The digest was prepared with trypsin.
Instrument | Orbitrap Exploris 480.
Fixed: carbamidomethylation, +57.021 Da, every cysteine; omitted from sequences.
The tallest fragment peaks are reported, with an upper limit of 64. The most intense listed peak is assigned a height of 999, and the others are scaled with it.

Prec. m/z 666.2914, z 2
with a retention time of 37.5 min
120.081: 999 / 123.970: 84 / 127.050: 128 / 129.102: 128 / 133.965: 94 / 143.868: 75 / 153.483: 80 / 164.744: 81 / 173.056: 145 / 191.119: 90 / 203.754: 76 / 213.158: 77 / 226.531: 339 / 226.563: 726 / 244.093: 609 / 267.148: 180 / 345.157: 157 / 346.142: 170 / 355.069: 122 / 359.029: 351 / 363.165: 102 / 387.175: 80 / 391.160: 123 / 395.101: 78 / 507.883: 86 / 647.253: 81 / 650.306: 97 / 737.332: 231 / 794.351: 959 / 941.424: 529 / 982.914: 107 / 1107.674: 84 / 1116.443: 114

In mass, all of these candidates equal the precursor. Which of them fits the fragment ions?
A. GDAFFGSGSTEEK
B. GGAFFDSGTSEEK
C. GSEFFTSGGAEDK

Candidate A: GDAFFGSGSTEEK.

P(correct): 0.99
Fragment matches: F immonium at 120.081, y1-H2O at 129.102, b2 at 173.056, b3 at 244.093, a4 at 363.165, b4 at 391.160, y6 at 650.306, y7 at 737.332, y8 at 794.351, y9 at 941.424